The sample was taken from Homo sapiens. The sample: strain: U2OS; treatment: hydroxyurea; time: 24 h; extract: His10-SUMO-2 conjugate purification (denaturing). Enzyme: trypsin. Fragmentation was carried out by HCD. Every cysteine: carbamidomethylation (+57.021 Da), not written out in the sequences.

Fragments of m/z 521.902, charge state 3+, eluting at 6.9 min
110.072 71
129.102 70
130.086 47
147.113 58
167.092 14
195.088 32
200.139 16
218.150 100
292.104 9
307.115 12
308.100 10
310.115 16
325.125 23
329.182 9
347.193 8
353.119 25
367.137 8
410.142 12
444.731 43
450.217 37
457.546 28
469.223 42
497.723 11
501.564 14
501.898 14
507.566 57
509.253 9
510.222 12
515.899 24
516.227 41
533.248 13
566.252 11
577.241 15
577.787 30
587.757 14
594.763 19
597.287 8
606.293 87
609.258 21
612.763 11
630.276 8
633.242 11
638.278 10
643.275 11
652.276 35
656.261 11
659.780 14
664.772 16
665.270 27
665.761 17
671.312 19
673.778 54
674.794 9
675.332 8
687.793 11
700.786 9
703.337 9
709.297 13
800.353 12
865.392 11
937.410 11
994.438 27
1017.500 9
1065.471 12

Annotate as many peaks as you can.
y2+ 218.150, y12++ 606.293, imm(H) 110.072, y1-H2O+ 129.102, y1+ 147.113, b13++ 673.778, y1-NH3+ 130.086, y9++ 444.731, y14+++ 469.223, b10++ 516.227, y13+++ 450.217, internal-GH 195.088, y11++ 577.787, b13-NH3++ 665.270, b3+ 353.119, p-H2O+++ 515.899, a3+ 325.125, b12++ 609.258, y2-H2O+ 200.139, b13-H2O++ 664.772, internal-GH-CO 167.092, b14++ 709.297, b4+ 410.142, y10++ 509.253, y10+ 1017.500, y3-H2O+ 329.182, y14++ 703.337, b14-NH3++ 700.786, y7+ 675.332, y3+ 347.193, b7++ 367.137, y12-H2O++ 597.287

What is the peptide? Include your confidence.
[Carbamyl]-DGHGHEGRAAGEEAK
Match confidence: 0.99